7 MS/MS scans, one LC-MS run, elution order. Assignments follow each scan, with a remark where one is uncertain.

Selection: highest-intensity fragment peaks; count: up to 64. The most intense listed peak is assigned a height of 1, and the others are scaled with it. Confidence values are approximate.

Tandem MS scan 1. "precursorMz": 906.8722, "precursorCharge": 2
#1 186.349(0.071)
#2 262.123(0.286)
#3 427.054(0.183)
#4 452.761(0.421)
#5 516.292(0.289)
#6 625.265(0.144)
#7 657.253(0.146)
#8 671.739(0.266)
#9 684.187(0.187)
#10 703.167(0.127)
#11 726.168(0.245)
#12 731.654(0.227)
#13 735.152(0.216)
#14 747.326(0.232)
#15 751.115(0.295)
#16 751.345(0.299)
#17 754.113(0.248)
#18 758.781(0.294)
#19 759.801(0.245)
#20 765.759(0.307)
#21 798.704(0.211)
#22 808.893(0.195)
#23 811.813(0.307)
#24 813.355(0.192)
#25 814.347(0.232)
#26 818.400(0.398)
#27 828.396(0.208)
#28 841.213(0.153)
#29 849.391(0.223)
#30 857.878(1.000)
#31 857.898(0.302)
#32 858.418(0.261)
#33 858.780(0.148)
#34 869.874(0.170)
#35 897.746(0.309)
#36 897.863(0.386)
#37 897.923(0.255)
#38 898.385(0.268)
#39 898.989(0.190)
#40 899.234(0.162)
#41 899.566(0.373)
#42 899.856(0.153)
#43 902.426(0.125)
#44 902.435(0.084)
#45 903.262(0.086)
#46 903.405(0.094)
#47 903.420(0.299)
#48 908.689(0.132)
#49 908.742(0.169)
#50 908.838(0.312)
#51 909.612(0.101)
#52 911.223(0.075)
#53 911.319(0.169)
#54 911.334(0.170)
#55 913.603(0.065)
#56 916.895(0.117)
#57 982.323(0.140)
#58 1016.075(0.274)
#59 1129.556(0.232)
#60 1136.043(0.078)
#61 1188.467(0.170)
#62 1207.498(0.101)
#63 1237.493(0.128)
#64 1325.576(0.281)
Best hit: S(ph)GSDAGEARPPTPAS(ph)PR
ID confidence: outside chance
Next best: SGS(ph)DAGEARPPTPAS(ph)PR - outside chance; S(ph)GSDAGEARPPT(ph)PASPR - outside chance; SGS(ph)DAGEARPPT(ph)PASPR - outside chance
Same sequence; the site is what is uncertain.
Organism: Homo sapiens
Precursor neutral mass: 1811.730 Da
Ion assignments, assuming the first:
precursor-H3PO4++: 857.88
precursor-H2O++: 897.86
y14++: 751.35
y10-H3PO4++: 516.29
y10+: 1129.56
b9-H3PO4+: 813.36
b7+: 684.19
b12-H2O+: 1188.47
b9+: 911.32
b8-H3PO4+: 657.25
y8+: 902.43

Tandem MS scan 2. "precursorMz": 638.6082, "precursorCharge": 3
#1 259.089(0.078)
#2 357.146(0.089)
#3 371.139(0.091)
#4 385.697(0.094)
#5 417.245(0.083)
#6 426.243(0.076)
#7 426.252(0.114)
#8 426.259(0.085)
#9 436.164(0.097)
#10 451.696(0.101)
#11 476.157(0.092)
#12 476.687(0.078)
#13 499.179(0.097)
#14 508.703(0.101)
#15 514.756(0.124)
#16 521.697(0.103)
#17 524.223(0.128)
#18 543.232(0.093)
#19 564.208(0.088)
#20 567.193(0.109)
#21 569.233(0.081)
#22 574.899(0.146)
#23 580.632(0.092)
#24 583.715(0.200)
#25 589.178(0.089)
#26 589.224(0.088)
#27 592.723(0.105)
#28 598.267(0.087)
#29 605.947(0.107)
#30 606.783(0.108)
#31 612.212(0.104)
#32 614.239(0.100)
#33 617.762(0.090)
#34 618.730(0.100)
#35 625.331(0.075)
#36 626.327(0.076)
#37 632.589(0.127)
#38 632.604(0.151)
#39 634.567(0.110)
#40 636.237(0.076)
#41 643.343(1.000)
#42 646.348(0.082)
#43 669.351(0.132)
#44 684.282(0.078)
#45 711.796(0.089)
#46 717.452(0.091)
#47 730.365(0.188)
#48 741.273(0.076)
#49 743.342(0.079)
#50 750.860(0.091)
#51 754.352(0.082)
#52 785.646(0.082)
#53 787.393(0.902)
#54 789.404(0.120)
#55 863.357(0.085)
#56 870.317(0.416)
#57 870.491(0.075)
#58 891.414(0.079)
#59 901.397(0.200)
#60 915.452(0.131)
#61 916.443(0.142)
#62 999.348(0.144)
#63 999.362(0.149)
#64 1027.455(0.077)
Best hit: RS(ph)SLC(cam)GEEQGSPEELR
ID confidence: uncertain
Next best: RSS(ph)LC(cam)GEEQGSPEELR - uncertain
Same sequence; the site is what is uncertain.
Organism: Homo sapiens
Precursor neutral mass: 1912.803 Da
Ion assignments, assuming the first:
y5+: 643.34
y7+: 787.39
b7+: 870.32
b10-H2O++: 583.72
y6+: 730.37
precursor-H2O+++: 632.60
b8+: 999.36
y8+: 915.45
b4+: 524.22
y11-H2O++: 606.78
precursor-H3PO4+++: 605.95
b10++: 592.72
b6++: 371.14
b9++: 564.21
y3+: 417.25
y13-H2O++: 743.34
b4-H3PO4+: 426.24
b11++: 636.24
b6+: 741.27
y5-H2O+: 625.33

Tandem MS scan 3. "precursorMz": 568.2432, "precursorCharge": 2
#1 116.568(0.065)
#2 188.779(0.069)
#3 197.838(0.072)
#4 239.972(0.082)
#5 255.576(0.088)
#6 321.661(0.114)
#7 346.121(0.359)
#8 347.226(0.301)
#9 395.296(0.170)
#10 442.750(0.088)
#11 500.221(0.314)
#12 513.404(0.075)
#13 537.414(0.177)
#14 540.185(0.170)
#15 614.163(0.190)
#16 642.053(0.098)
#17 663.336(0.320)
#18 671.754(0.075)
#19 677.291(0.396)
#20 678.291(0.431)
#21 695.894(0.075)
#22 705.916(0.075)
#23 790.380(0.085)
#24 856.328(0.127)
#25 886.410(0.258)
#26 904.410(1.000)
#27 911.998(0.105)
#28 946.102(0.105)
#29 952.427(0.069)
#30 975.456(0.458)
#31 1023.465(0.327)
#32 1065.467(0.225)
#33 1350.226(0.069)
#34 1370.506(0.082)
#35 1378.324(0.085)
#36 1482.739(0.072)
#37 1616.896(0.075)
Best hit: AC(cam)NLY(ph)SLSK
ID confidence: probable
Bond coverage: 4 of 8
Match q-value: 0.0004
Organism: Homo sapiens
Precursor neutral mass: 1134.472 Da
Order not shown by the fragments: A1-C2, Y5-S6, L7-K9
Ion assignments:
y7+: 904.41
y5+: 677.29
b3+: 346.12
y3+: 347.23
y7-H2O+: 886.41
y6+: 790.38

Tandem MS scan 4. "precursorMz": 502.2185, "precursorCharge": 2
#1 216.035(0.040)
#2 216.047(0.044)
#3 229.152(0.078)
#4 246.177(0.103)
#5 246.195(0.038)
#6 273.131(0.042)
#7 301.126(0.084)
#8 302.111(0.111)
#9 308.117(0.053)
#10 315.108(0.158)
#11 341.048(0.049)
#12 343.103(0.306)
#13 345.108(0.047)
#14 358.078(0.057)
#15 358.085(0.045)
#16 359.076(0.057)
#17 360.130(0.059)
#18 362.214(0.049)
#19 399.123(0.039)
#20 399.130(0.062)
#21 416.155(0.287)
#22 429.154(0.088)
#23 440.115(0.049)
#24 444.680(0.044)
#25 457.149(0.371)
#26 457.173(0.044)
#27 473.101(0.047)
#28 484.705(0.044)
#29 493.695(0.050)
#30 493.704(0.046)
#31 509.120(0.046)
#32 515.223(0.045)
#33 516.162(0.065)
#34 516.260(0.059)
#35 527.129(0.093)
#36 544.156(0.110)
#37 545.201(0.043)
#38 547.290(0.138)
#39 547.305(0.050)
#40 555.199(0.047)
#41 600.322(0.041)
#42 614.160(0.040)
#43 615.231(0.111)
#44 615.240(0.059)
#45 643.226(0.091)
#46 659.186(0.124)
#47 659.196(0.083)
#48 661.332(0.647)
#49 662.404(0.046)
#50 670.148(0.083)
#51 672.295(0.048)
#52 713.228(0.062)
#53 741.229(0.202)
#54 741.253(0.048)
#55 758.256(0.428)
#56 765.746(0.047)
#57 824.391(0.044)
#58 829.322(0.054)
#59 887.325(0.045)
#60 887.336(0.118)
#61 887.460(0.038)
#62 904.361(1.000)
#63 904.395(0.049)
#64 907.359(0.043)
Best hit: VY(ph)NWDVK
ID confidence: secure
Bond coverage: 5 of 6
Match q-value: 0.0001
Organism: Homo sapiens
Precursor neutral mass: 1002.422 Da
Order not shown by the fragments: V6-K7
Ion assignments:
y6+: 904.36
y5+: 661.33
b5+: 758.26
b3+: 457.15
b2+: 343.10
int. NWD: 416.16
b5-NH3+: 741.23
a2+: 315.11
y4+: 547.29
int. Y(ph)NWD: 659.19
y6-NH3+: 887.34
a4+: 615.23
int. Y(ph)NW: 544.16
b4+: 643.23
a3+: 429.15
y2-NH3+: 229.15
int. Y(ph)N: 358.08
precursor-NH3++: 493.70
int. NWDV: 515.22

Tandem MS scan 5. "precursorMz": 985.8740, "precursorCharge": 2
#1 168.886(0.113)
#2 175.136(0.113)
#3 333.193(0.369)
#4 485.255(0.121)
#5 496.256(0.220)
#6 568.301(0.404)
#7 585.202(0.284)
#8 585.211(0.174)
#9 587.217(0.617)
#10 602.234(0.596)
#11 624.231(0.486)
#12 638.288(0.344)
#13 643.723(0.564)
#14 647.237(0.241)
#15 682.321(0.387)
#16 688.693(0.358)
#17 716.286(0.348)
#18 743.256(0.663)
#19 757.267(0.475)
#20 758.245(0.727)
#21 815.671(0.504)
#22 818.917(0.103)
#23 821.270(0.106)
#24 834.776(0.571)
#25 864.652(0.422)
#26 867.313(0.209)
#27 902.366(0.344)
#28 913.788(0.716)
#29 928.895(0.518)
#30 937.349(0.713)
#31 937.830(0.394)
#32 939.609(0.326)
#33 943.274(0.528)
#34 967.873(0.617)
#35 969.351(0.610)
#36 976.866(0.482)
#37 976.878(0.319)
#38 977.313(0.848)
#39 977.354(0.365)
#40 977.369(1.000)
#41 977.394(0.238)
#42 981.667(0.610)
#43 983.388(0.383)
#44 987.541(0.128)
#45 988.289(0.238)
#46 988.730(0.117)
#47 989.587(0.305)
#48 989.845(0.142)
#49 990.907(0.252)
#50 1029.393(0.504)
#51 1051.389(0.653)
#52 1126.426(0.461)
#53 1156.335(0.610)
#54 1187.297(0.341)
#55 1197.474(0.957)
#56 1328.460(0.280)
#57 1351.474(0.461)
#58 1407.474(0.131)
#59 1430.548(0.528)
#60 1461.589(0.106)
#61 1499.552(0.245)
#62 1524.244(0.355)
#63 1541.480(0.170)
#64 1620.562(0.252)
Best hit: QTGGEEGDGASGY(ph)DAYWK
ID confidence: favoured
Next best: QTGGEEGDGAS(ph)GYDAYWK - outside chance
Same sequence; the site is what is uncertain.
Organism: Homo sapiens
Precursor neutral mass: 1969.733 Da
Ion assignments, assuming the first:
precursor-NH3++: 977.37
y10+: 1197.47
y8-H2O+: 1051.39
b6+: 602.23
b12-NH3+: 1029.39
precursor-H2O++: 976.87
b8-NH3+: 757.27
y12-H2O+: 1351.47
y5+: 682.32
y2+: 333.19
b10+: 902.37
b16-H2O+: 1620.56
y3+: 496.26
b6-NH3+: 585.21

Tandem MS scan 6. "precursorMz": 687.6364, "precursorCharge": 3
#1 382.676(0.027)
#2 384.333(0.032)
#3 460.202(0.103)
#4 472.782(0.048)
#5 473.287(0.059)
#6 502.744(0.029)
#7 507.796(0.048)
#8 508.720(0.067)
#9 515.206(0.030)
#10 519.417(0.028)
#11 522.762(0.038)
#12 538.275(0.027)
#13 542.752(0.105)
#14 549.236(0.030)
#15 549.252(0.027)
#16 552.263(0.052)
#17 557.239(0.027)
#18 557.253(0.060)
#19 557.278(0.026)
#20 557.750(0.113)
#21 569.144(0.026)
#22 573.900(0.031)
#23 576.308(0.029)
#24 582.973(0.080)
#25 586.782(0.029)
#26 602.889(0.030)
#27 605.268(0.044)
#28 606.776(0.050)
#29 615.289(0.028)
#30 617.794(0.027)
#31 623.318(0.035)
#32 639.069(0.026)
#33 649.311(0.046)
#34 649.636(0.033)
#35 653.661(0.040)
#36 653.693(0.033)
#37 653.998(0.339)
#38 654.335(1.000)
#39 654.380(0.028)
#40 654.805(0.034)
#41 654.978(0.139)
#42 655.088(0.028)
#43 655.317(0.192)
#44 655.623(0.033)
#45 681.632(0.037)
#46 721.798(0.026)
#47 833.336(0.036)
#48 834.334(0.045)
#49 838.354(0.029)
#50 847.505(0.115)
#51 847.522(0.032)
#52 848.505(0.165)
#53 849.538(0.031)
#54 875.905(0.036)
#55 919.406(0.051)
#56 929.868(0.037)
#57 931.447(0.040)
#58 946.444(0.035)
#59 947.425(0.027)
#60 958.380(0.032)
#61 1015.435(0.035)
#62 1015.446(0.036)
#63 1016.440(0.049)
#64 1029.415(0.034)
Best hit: YM(ox)LTHQELAS(ph)DGEIETK
ID confidence: favoured
Next best: YM(ox)LTHQELASDGEIET(ph)K - outside chance
Same sequence; the site is what is uncertain.
Organism: Homo sapiens
Precursor neutral mass: 2059.887 Da
Ion assignments, assuming the first:
precursor-H3PO4+++ isotope: 655.32
precursor-H3PO4+++: 654.98
b7++: 460.20
b9++: 552.26
b7+: 919.41
b14-NH3++: 834.33
y9-H3PO4+: 931.45
y10-H3PO4++: 522.76
precursor-H2O+++: 681.63
y15++: 875.91
b8-NH3+: 1015.45
y9+: 1029.42
y8+: 958.38
y9++: 515.21
b10-H3PO4++: 586.78
b12++: 721.80

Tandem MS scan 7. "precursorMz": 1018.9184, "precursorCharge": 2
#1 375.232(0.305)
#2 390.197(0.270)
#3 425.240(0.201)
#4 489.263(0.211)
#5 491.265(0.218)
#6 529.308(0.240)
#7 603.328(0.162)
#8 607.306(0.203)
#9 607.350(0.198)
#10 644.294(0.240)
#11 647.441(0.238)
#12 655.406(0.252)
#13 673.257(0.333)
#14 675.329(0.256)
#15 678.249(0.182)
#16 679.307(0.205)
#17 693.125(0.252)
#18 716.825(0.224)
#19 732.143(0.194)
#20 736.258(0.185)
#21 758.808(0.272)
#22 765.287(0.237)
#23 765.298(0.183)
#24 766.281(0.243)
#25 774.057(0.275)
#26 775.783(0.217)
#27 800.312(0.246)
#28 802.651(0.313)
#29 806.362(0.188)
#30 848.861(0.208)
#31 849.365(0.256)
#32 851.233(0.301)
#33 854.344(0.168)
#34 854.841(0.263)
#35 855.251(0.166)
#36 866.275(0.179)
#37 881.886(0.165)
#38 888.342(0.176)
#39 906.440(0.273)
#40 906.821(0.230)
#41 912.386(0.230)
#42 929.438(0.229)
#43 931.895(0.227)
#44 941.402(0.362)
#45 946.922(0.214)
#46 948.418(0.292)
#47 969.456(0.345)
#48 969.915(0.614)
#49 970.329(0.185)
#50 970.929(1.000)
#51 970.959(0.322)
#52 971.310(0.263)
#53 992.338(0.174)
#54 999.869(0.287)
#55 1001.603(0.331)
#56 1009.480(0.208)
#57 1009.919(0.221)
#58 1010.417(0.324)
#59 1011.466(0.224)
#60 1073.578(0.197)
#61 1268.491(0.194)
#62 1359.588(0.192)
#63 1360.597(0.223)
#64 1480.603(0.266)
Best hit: SSTEGSESSIMGNS(ph)IDTVR
ID confidence: probable
Bond coverage: 5 of 18
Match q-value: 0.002
Organism: Homo sapiens
Precursor neutral mass: 2035.822 Da
Order not shown by the fragments: T3-E7, S9-M11, G12-D16, T17-R19
Ion assignments:
y8+: 941.40
precursor-NH3++: 1010.42
y3+: 375.23
b8+: 765.29
y17++: 931.90
y12+ isotope: 1360.60
precursor-H2O++: 1009.92
y12+: 1359.59
b7+: 678.25

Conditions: This sample is of Homo sapiens origin. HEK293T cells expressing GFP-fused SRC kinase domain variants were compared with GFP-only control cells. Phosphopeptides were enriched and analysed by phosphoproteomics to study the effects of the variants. Experimental condition: strain: HEK293T; material: cell lysate; extract: TiO2 phosphopeptide enrichment. Digestion enzyme: trypsin.